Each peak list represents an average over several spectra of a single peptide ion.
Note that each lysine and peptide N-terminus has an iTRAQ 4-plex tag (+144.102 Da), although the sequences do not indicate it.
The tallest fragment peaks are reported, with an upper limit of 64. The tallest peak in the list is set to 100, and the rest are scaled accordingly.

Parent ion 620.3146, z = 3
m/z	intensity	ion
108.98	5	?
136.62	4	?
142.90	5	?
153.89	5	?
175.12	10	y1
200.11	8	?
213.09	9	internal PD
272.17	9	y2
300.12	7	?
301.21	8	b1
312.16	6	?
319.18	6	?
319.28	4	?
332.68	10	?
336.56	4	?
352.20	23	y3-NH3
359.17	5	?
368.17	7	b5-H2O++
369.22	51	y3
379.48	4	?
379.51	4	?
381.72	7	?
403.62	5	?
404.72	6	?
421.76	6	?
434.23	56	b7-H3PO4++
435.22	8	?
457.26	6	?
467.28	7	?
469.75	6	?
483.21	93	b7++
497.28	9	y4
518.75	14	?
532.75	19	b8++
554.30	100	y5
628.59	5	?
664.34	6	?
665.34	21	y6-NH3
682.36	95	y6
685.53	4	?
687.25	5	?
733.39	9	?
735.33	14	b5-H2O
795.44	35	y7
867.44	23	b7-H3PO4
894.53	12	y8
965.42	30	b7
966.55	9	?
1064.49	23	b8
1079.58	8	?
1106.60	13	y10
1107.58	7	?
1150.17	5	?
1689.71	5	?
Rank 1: RPSTS(+79.97)PDVLQGQPPR (0.50) or RPS(+79.97)TSPDVLQGQPPR (0.45) or RPST(+79.97)SPDVLQGQPPR (0.05)
Positional isomers that this scan does not fully resolve.

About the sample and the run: Sample species: Mus musculus. Fragmentation: HCD.